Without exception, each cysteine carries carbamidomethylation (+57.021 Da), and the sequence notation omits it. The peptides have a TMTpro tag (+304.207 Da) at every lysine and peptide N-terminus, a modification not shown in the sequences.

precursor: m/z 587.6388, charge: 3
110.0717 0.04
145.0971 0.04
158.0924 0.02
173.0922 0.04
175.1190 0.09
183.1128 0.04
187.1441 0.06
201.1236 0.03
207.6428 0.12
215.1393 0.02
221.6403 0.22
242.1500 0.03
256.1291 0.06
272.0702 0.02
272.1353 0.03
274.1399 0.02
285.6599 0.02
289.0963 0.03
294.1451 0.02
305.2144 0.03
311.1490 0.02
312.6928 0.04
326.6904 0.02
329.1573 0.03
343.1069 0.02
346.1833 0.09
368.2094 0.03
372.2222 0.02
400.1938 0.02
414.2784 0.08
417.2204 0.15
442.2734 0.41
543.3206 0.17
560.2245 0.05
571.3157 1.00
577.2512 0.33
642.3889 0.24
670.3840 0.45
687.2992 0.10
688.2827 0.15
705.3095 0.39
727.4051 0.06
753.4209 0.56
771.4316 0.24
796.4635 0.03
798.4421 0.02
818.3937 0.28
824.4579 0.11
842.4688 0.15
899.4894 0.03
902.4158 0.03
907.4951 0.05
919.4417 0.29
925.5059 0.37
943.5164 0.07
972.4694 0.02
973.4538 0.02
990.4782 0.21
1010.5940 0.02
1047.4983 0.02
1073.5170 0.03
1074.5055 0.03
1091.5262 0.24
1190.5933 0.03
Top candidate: HEVTATLQCAGNR
Chance of being right: 99%
Lower-ranked matches: none
Modified residues: only the fixed ones
Chemical formula: C66[13C]7H122N22[15N]2O24S
Calculated mass: 1759.8960 Da
Mass error: -0.8 ppm
Matched intensity: 92%
Bonds covered: 11 of 12
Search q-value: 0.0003
Protein match: sulfite oxidase (SUOX, A0A9F2KVL2)
Position in protein: 263-275
Precursor neutral mass: 1759.895 Da
Order not shown by the fragments: G11-N12
Assignments:
* 175.12 = y1
* 346.18 = y3
* 417.22 = y4
* 577.25 = y5
* 705.31 = y6
* 818.39 = y7
* 919.44 = y8
* 990.48 = y9
* 1091.53 = y10
* 1190.59 = y11
* 442.27 = b1
* 221.64 = b1++
* 571.32 = b2
* 670.38 = b3
* 771.43 = b4
* 842.47 = b5
* 943.52 = b6
* 158.09 = y1-NH3
* 272.14 = y2-NH3
* 329.16 = y3-NH3
* 400.19 = y4-NH3
* 560.22 = y5-NH3
* 688.28 = y6-NH3
* 902.42 = y8-NH3
* 972.47 = y9-H2O
* 973.45 = y9-NH3
* 1073.52 = y10-H2O
* 1074.51 = y10-NH3
* 326.69 = b3-H2O++
* 753.42 = b4-H2O
* 824.46 = b5-H2O
* 925.51 = b6-H2O
* 414.28 = a1
* 543.32 = a2
* 642.39 = a3
* 145.10 = internal-TA-CO
* 173.09 = internal-TA
* 183.11 = internal-VT-H2O
* 187.14 = internal-TL-CO
* 201.12 = internal-VT
* 215.14 = internal-TL
* 242.15 = internal-LQ
* 256.13 = internal-TAT-H2O
* 274.14 = internal-TAT
* 289.10 = internal-QC
* 110.07 = imm(H)
* 305.21 = whole tag

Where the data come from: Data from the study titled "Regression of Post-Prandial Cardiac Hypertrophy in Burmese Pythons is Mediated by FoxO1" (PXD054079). The specimen is from Python bivittatus. Sample details: material: heart ventricle tissue; mixed: pooled feeding timepoints (TMT multiplex). The protease here was trypsin. Data acquired on Q Exactive HF-X. Peaks come from MaxQuant's processed lists, in which most multiply charged fragments are given as 1+.